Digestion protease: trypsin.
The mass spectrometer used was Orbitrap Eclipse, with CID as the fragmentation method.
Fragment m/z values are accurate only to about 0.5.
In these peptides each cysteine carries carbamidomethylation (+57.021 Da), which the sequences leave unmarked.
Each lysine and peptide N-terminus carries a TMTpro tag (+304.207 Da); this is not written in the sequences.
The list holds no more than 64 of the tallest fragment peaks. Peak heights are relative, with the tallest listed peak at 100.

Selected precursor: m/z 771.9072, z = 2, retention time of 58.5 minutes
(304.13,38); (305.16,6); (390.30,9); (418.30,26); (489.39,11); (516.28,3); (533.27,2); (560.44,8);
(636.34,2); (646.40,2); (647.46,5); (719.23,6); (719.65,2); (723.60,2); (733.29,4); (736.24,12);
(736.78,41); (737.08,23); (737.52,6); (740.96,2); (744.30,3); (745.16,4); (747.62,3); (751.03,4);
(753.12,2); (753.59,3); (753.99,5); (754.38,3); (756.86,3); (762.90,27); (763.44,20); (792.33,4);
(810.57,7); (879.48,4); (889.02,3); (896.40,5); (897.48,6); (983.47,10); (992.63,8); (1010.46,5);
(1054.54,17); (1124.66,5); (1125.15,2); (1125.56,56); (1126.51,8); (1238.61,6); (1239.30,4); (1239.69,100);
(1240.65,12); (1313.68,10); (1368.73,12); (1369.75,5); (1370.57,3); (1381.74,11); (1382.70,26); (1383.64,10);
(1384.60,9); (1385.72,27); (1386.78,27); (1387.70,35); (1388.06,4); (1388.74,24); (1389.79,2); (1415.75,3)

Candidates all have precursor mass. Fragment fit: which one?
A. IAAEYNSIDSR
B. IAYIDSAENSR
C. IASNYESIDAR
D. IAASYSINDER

It is D, IAASYSINDER.

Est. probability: 99%
Peak identities:
* 304.13 = y2
* 390.30 = a1
* 418.30 = b1
* 489.39 = b2
* 516.28 = y4-NH3
* 533.27 = y4
* 560.44 = b3
* 646.40 = y5
* 647.46 = b4
* 733.29 = y6
* 762.90 = precursor-H2O++
* 810.57 = b5
* 896.40 = y7
* 897.48 = b6
* 983.47 = y8
* 992.63 = b7-H2O
* 1054.54 = y9
* 1124.66 = b8
* 1125.56 = y10
* 1126.51 = y10 isotope
* 1239.69 = b9
* 1240.65 = b9 isotope
* 1368.73 = b10
* 1369.75 = b10 isotope